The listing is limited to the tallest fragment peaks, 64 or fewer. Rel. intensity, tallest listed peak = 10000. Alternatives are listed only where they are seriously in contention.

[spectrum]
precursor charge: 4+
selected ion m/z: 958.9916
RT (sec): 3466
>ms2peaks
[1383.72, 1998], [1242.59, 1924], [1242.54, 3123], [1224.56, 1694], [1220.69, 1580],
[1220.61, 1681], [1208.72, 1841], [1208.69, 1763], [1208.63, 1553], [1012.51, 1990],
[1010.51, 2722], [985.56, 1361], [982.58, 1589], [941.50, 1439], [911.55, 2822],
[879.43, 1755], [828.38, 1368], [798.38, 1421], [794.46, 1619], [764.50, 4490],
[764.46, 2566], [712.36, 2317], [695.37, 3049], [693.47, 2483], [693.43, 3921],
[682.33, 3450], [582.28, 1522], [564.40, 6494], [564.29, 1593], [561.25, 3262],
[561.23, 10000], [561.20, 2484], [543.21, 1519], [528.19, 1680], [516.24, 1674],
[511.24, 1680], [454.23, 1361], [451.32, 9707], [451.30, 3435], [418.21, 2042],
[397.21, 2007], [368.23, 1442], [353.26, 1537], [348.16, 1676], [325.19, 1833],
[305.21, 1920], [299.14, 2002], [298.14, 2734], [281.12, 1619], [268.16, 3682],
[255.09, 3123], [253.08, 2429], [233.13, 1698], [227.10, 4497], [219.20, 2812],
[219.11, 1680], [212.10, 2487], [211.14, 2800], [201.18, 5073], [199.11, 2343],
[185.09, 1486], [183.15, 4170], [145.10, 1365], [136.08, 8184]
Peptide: IAGGPLGEVTDPLYPGGSFDPLGLADDPEAFAELK[iTRAQ8plex], probable
Modifications: an iTRAQ 8-plex tag on K35
Theoretical neutral mass: 3831.9402 Da
Error: -0.7 ppm
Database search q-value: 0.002
Protein match: Chlorophyll a-b binding protein, chloroplastic (Ahy_A05g021819, A0A445CYP2)
Order taken from the database: I1-E8, V9-D11, P12-Y14, P15-D27, P28-E29, F31-A32
Ions assigned:
| m/z | ion |
|---|---|
| 136.08 | immonium Y |
| 212.10 | int GGP |
| 268.16 | int GPL |
| 298.14 | int PEA |
| 299.14 | int PGGS |
| 305.21 | cleaved tag |
| 325.19 | int GGPL |
| 451.32 | y(1) |
| 516.24 | int PEAFA |
| 561.23 | int PGGSFD |
| 564.40 | y(2) |
| 693.43 | y(3) |
| 695.37 | b(8) |
| 911.55 | y(5) |
| 982.58 | y(6) |
| 1010.51 | b(11) |
| 1208.69 | y(8) |
| 1383.72 | b(14) |

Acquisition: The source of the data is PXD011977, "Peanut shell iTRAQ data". Source organism: Arachis hypogaea. Sample details: run type: fraction series; material: shell; extract: high-pH reversed-phase peptide fraction; itraq channels: mixed treatment conditions. Proteolytic enzyme: trypsin. Tandem mass spectra were obtained on TripleTOF 5600.